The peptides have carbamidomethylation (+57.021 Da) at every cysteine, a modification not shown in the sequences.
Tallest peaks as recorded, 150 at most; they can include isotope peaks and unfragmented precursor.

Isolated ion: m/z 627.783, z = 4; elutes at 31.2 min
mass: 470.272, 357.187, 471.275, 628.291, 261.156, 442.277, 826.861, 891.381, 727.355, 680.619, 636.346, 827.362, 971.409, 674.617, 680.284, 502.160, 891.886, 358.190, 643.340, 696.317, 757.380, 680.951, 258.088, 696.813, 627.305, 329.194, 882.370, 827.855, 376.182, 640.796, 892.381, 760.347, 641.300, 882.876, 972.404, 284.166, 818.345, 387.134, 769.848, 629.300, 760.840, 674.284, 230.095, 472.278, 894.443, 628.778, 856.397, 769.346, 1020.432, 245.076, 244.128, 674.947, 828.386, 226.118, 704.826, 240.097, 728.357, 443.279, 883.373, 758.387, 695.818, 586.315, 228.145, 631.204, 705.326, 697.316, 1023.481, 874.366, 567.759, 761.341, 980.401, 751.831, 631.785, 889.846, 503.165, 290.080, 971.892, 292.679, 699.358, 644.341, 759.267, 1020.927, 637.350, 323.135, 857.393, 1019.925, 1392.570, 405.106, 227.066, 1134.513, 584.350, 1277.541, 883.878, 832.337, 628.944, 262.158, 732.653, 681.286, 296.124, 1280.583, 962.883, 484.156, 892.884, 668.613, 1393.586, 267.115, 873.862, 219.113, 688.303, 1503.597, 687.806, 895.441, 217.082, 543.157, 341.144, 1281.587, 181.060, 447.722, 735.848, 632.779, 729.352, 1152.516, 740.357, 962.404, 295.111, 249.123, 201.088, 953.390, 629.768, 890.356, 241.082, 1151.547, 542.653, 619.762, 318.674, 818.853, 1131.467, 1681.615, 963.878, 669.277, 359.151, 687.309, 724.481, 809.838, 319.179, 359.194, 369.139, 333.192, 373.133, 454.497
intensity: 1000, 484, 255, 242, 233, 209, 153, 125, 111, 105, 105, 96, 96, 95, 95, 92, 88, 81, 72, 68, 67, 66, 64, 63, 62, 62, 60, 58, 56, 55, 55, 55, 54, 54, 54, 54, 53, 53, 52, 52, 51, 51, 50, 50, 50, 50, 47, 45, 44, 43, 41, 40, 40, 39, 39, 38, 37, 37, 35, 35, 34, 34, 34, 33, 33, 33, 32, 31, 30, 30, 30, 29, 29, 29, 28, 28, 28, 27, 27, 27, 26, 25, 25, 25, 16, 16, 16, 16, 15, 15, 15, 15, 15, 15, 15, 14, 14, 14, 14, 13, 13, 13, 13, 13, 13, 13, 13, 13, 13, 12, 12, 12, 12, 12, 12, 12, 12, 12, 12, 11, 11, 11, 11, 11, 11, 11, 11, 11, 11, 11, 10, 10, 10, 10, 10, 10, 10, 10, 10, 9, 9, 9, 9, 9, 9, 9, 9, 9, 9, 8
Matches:
1) RAEIPCEDEQEQEHNGPLDNK [confident]
PTMs: only the fixed ones; Chemical formula: C101H158N32O41S; Theoretical neutral mass: 2507.0983 Da; Protein match: SRSF protein kinase 1 (SRPK1, Q96SB4); Residues: 450-470; Protein's organism: Homo sapiens; Measured neutral mass: 2507.103 Da; Order taken from the database: R1-A2, P17-L18, N20-K21
Matched peaks: 201.088 is internal AE; 217.082 is internal ED-CO; 227.066 is internal ED-H2O; 228.145 is b2+; 244.128 is y2-NH3+; 245.076 is internal ED; 261.156 is y2+; 262.158 is y2+ iso1; 284.166 is b5++; 290.080 is internal CE; 329.194 is a3+; 357.187 is b3+; 358.190 is b3+ iso1; 359.194 is b3+ iso2; 373.133 is internal DEQ; 376.182 is y3+; 387.134 is internal PCE; 405.106 is internal CED; 442.277 is a4+; 443.279 is a4+ iso1; 447.722 is y8++; 470.272 is b4+; 471.275 is b4+ iso1; 472.278 is b4+ iso2; 502.160 is internal PCED; 503.165 is internal PCED iso1; 567.759 is y10-NH3++; 586.315 is y5+; 631.204 is internal PCEDE; 631.785 is y11-H2O++; 640.796 is y11++; 641.300 is y11++ iso1; 643.340 is y6+; 644.341 is y6+ iso1; 680.284 is y17+++; 680.619 is y17+++ iso1; 680.951 is y17+++ iso2; 681.286 is y17+++ iso3; 695.818 is y12-H2O++; 696.317 is y12-NH3++; 696.813 is y12-NH3++ iso1; 697.316 is y12-NH3++ iso2; 699.358 is a6+; 704.826 is y12++; 705.326 is y12++ iso1; 727.355 is b6+; 728.357 is b6+ iso1; 740.357 is y7-NH3+; 757.380 is y7+; 758.387 is y7+ iso1; 760.347 is y13-H2O++; 769.346 is y13++; 769.848 is y13++ iso1; 818.345 is y14-NH3++; 818.853 is y14-NH3++ iso1; 826.861 is y14++; 827.362 is y14++ iso1; 856.397 is b7+; 857.393 is b7+ iso1; 882.370 is y15-H2O++; 882.876 is y15-H2O++ iso1; 883.373 is y15-H2O++ iso2; 883.878 is y15-H2O++ iso3; 891.381 is y15++; 891.886 is y15++ iso1; 892.381 is y15++ iso2; 892.884 is y15++ iso3; 894.443 is y8+; 895.441 is y8+ iso1; 953.390 is b16-NH3++; 962.883 is y16-NH3++; 1019.925 is y17++; 1023.481 is y9+; 1134.513 is y10-NH3+; 1151.547 is y10+; 1280.583 is y11+; 1281.587 is y11+ iso1

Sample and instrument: Sample: Homo sapiens. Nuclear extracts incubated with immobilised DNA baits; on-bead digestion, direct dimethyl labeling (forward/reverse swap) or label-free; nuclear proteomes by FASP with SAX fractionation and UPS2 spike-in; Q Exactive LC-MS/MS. Conditions of this sample: material: peripheral blood mononuclear cell nuclear extract; treatment: none (nuclear proteome); extract: nuclear extract, FASP digest; method: label-free, SAX fractionation; fraction: SAX pH 4. Fragmentation method: HCD.